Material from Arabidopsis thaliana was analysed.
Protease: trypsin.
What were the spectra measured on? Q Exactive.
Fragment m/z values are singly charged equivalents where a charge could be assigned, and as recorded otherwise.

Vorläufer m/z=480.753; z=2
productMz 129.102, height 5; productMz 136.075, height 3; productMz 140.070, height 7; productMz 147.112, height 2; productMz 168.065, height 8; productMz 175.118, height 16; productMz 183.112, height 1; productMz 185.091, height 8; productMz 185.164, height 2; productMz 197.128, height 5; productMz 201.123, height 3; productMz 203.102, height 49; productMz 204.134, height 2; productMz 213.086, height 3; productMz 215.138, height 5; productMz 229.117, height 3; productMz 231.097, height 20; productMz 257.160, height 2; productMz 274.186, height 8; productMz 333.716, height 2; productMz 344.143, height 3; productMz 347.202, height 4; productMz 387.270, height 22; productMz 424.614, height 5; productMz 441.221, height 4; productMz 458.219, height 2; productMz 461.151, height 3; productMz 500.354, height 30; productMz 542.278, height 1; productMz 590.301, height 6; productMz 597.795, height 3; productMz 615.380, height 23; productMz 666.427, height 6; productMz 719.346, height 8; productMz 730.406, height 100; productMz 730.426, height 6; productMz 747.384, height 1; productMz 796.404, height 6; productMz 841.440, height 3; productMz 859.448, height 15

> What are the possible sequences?
TEDDILVR (0.99)

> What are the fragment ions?
175.118: y1; 201.123: internal-DI-28; 203.102: a2; 213.086: b2-18; 229.117: internal-DI; 231.097: b2; 257.160: y2-17; 274.186: y2; 344.143: internal-DDI; 387.270: y3; 461.151: b4; 500.354: y4; 615.380: y5; 730.406: y6; 841.440: y7-18; 859.448: y7

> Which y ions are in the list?
y1, y2, y3, y4, y5, y6 and y7.

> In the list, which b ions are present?
b2 and b4.

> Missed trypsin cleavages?
None present.